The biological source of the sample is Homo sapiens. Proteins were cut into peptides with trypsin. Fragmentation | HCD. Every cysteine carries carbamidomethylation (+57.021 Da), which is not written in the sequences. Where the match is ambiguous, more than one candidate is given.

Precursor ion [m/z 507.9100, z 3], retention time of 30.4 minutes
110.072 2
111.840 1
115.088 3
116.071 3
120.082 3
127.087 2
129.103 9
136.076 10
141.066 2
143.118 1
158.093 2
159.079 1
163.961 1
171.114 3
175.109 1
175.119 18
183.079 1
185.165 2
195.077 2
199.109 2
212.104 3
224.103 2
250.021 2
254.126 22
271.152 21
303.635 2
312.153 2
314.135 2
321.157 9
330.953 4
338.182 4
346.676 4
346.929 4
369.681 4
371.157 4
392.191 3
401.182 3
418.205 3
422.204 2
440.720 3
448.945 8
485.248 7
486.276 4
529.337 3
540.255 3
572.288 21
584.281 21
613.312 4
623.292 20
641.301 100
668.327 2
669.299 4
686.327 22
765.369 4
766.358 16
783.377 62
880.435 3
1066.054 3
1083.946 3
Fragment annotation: 175.119 y1; 338.182 y2; 485.248 y3; 572.288 y4; 686.327 y5; 783.377 y6; 392.191 y6++; 880.435 y7; 440.720 y7++; 271.152 b2; 584.281 b5; 641.301 b6; 321.157 b6++; 369.681 b7++; 418.205 b8++; 158.093 y1-NH3; 668.327 y5-H2O; 669.299 y5-NH3; 765.369 y6-H2O; 766.358 y6-NH3; 254.126 b2-NH3; 623.292 b6-H2O; 312.153 b6-H2O++; 171.114 internal PT-CO; 199.109 internal PT; 212.104 internal PN; 314.135 internal PTD; 371.157 internal PTDG; 120.082 Imm-F; 136.076 Imm-Y
Ranked matches:
1. NRPTDGPPNSFYR picked at isotope +1, 0.90
Formula: C66H97N21O21; Calculated monoisotopic mass: 1519.7168 Da; Matched intensity: 83%; Cleavages seen: 9 of 12; Protein: F-box/WD repeat-containing protein 11 (FBXW11, Q9UKB1); Residues: 194-206; Protein's organism: Homo sapiens; Measured neutral mass: 1520.708 Da (M+1 peak); Stretches of unproven order: N1-R2, P3-D5